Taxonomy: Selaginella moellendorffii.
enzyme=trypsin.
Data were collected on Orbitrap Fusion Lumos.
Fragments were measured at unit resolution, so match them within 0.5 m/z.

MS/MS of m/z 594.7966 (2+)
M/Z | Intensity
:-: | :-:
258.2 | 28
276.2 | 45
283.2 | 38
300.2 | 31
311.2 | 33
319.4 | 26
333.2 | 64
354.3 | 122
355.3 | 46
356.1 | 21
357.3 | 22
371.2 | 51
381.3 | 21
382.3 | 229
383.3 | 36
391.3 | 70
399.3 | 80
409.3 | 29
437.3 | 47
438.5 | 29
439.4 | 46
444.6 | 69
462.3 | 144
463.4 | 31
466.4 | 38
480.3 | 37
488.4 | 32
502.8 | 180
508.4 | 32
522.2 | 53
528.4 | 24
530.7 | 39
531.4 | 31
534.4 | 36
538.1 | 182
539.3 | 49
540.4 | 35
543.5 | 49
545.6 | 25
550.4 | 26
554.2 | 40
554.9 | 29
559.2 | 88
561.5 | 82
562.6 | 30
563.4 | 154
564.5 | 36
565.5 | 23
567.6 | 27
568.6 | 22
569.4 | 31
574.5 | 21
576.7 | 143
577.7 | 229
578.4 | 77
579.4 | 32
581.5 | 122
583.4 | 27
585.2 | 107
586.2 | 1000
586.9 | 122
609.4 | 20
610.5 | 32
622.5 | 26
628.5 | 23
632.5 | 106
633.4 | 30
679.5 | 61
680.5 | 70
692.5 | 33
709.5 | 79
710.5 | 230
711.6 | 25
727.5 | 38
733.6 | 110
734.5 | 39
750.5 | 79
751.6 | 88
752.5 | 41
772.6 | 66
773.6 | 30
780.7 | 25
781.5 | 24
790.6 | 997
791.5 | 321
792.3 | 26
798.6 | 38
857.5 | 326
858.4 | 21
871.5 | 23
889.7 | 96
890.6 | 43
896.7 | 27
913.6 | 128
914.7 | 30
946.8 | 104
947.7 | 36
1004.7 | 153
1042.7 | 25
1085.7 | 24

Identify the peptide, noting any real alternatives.
AGNGVGTAVADEK, near certain

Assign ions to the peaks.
[(276.2, "y2"), (283.2, "b4-NH3"), (381.3, "b5-H2O"), (382.3, "b5-NH3"), (383.3, "b5-NH3 13C"), (391.3, "y3"), (399.3, "b5"), (439.4, "b6-NH3"), (462.3, "y4"), (463.4, "y4 13C"), (543.5, "y5-H2O"), (561.5, "y5"), (562.6, "y5 13C"), (586.2, "prec-H2O++"), (610.5, "b8-H2O"), (628.5, "b8"), (632.5, "y6"), (633.4, "y6 13C"), (709.5, "b9-H2O"), (710.5, "b9-NH3"), (711.6, "b9-NH3 13C"), (727.5, "b9"), (733.6, "y7"), (734.5, "y7 13C"), (772.6, "y8-H2O"), (780.7, "b10-H2O"), (790.6, "y8"), (791.5, "y8 13C"), (798.6, "b10"), (889.7, "y9"), (890.6, "y9 13C"), (896.7, "b11-NH3"), (913.6, "b11"), (914.7, "b11 13C"), (946.8, "y10"), (947.7, "y10 13C")]

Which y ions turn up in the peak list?
y2, y3, y4, y5, y6, y7, y8, y9 and y10.

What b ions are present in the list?
b5, b8, b9, b10 and b11.

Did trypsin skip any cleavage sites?
There are none.